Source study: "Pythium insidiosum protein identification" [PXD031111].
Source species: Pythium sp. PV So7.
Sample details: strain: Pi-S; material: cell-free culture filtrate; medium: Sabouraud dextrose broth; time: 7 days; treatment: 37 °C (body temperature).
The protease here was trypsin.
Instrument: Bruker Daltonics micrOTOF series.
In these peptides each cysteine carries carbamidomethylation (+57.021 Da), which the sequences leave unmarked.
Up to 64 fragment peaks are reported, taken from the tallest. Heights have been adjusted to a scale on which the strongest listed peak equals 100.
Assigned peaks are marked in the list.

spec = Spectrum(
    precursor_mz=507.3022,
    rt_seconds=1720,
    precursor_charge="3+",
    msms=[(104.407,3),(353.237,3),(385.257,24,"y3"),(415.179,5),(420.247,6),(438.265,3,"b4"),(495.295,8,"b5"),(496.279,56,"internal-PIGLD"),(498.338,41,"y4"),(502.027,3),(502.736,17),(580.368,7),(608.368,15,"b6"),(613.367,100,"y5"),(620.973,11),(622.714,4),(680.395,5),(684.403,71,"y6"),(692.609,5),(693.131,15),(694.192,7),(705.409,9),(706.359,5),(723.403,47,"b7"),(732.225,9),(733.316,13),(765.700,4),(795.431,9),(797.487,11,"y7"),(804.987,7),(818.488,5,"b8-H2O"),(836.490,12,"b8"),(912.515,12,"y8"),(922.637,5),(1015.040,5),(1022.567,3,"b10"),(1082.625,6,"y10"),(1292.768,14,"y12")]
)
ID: QVPIGLDLADILPR - very strong, 99%
Monoisotopic mass: 1518.8770 Da
Bonds covered: 9 of 13
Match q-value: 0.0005
Neutral mass: 1518.885 Da